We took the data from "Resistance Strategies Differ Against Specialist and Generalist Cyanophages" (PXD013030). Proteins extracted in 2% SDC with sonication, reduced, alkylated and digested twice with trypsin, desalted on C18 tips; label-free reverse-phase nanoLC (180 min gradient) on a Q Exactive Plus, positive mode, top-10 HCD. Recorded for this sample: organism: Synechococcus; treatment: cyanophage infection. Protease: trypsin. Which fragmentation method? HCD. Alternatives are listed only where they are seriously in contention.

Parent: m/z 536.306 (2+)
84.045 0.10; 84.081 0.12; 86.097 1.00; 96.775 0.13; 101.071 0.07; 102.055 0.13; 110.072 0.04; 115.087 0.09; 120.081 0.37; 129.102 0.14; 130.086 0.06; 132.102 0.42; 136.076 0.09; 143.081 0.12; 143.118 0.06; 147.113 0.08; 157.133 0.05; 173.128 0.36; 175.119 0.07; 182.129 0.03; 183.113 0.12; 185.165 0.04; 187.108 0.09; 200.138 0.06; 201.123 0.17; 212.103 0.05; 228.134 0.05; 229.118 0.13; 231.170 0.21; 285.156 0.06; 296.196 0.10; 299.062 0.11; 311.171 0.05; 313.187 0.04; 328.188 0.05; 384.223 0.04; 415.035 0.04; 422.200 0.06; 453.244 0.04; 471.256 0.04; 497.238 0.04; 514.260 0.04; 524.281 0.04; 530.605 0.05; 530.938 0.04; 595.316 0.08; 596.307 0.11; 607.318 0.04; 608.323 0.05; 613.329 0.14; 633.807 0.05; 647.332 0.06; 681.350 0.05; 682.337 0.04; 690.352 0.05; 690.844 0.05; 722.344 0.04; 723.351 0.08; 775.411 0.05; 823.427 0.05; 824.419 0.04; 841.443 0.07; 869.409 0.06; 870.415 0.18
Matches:
  AASVANVVEVL | near certain, 99%
Formula: C47H82N12O16 | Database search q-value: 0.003 | Neutral mass: 1070.597 Da
Matched peaks: L/I immonium (86.097), y1 (132.102), y2 (231.170), b7 (613.329), E immonium (102.055), b2 (143.081), b7-NH3 (596.307), E-H2O immonium (84.045), a2 (115.087), b7-H2O (595.316), b9 (841.443), int VAN (285.156), b4-H2O (311.171), int VVE (328.188), b3-H2O (212.103), b9-H2O (823.427), int NVV (313.187), b6 (514.260), int VANV (384.223), b9-NH3 (824.419), b6-NH3 (497.238)